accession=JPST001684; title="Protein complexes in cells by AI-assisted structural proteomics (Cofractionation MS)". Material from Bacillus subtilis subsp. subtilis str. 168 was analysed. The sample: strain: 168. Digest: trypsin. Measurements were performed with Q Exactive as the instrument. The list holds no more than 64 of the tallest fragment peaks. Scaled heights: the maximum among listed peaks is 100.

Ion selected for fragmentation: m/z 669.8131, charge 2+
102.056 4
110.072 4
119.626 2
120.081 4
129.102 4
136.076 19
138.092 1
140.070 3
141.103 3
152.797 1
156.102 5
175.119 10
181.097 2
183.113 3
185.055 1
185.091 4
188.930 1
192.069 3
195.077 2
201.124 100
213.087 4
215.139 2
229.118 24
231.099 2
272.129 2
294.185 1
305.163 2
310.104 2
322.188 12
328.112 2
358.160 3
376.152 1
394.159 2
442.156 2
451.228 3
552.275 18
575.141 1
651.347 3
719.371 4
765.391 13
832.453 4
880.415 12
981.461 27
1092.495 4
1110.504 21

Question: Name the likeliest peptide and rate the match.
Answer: DIETDNVTEFR
Assignment confidence: almost certain, 99%

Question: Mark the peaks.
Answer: 102.056 is imm. E; 120.081 is imm. F; 175.119 is y1; 201.124 is a2; 213.087 is internal ET-H2O; 229.118 is b2; 231.099 is internal ET; 305.163 is y2-NH3; 322.188 is y2; 358.160 is b3; 451.228 is y3; 552.275 is y4; 651.347 is y5; 765.391 is y6; 880.415 is y7; 981.461 is y8; 1092.495 is y9-H2O; 1110.504 is y9

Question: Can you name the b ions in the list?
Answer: b2 and b3.

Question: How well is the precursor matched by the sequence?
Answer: The m/z calculates to 669.8122, so the error is +1.3 ppm.